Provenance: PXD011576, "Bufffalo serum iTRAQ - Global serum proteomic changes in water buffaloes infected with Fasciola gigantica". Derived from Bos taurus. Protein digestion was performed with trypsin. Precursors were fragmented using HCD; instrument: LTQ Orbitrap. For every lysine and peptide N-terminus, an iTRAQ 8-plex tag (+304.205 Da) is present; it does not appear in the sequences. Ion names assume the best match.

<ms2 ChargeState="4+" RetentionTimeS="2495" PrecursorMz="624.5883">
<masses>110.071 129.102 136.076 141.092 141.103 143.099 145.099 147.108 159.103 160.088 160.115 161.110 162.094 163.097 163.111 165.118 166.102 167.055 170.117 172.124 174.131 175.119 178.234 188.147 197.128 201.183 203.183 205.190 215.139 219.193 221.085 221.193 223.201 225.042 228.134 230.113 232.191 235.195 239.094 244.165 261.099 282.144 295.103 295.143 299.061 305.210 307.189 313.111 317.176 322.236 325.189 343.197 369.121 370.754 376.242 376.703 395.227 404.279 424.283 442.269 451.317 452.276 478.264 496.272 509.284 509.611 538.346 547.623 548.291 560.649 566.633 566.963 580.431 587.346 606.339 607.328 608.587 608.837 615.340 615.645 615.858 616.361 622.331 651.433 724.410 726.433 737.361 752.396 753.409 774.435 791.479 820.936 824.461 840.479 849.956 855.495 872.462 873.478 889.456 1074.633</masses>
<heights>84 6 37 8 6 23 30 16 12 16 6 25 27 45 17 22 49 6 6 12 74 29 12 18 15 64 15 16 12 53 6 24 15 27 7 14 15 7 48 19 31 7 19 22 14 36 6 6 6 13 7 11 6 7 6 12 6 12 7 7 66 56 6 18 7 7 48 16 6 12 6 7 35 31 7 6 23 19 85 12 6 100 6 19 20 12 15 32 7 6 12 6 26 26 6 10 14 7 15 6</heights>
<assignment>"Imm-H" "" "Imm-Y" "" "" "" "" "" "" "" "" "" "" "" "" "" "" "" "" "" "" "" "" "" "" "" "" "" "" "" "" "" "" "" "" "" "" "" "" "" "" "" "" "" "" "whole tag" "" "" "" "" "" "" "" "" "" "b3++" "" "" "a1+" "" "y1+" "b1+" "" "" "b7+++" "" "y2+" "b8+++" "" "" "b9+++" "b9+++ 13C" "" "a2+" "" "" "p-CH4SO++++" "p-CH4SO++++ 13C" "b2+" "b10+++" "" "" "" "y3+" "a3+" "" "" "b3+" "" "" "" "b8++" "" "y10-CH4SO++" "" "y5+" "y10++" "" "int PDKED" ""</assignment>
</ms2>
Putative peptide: FYHPDKEDGM(ox)LSK
Estimated probability: 99%
Mods: oxidation on M10 | Bonds covered: 9 of 12 | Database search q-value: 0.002 | Source protein: Complement C3 (C3, Q2UVX4) | Location: 1490-1502 | Species: Bos taurus | Stretches of unproven order: P4-E7